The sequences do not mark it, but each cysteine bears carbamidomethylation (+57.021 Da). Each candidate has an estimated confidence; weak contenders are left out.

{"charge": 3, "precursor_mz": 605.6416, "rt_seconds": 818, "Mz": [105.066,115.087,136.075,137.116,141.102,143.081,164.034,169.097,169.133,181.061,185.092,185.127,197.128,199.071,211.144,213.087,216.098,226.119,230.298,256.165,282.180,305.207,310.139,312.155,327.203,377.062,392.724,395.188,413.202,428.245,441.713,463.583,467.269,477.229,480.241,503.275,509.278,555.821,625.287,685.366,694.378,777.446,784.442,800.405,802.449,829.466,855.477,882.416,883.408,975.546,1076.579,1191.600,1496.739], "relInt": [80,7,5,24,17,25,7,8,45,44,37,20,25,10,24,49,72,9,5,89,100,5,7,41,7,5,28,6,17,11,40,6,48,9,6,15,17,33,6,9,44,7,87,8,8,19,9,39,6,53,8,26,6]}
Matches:
#1 SQPDPVDTPTSSK[+8.0142]PQSK[+8.0142]: 0.90
Modifications: a heavy SILAC label on K13 and a heavy SILAC label on K17
Error: +0.1 ppm
Share of listed intensity explained: 29%
Cleavages seen: 7 of 16
Protein: Proliferation marker protein Ki-67 (MKI67, P46013)
Species: Homo sapiens
Measured neutral mass: 1813.903 Da
Order not shown by the fragments: S1-Q2, P3-D4, P5-V6, P9-T10, S11-K13, P14-K17
Fragment assignments:
- 467.27: y4
- 777.45: y7
- 975.55: y9
- 1076.58: y10
- 1191.60: y11
- 694.38: y13++
- 800.41: y15++
- 216.10: b2
- 137.12: y1-H2O
- 685.37: y13-H2O++
- 199.07: b2-NH3
- 310.14: internal PDP
- 312.16: internal DPV
- 413.20: internal PVDT
- 509.28: internal PTSSK[+8.0142]

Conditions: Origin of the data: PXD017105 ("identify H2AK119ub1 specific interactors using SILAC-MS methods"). The specimen is from Homo sapiens. Peptides were generated by digestion with trypsin. The instrument was Q Exactive, and the fragmentation method was HCD.